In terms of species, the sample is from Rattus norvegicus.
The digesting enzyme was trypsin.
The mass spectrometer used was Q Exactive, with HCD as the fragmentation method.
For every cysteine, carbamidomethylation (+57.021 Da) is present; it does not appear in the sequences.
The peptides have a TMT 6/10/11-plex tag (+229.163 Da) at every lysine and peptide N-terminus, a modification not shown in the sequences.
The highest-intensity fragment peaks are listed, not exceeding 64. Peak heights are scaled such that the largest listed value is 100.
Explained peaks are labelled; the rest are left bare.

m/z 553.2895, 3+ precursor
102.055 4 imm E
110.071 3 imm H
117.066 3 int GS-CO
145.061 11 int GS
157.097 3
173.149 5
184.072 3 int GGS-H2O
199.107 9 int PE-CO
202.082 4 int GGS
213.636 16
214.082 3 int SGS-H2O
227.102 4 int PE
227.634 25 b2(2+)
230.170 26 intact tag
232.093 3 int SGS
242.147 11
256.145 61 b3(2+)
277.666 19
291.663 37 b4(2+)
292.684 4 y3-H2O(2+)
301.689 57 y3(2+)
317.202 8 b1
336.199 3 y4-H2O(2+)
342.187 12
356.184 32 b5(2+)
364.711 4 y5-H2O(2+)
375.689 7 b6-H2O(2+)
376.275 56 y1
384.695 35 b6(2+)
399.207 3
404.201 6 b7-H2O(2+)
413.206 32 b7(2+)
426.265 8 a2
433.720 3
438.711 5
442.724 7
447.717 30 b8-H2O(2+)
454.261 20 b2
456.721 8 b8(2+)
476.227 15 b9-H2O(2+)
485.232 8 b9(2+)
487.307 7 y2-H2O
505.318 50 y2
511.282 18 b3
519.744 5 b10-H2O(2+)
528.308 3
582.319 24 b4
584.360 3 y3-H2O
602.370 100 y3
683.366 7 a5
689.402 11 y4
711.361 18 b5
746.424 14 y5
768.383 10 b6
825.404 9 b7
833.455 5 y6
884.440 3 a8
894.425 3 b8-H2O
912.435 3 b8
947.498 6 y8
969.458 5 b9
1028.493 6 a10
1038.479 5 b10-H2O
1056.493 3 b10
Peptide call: SHGAEGGSGSPEK, probability 0.99
Molecular formula: C63[13C]8H114N18[15N]2O25; Monoisotopic mass: 1656.8473 Da; Error: -0.4 ppm; Explained intensity: 91%; Cleavages seen: 12 of 12; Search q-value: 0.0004; From protein: Ubiquitin carboxyl-terminal hydrolase MINDY-1 (Mindy1, Q5BJQ2); Protein positions: 387-399; Taxon: Rattus norvegicus; Order not shown by the fragments: none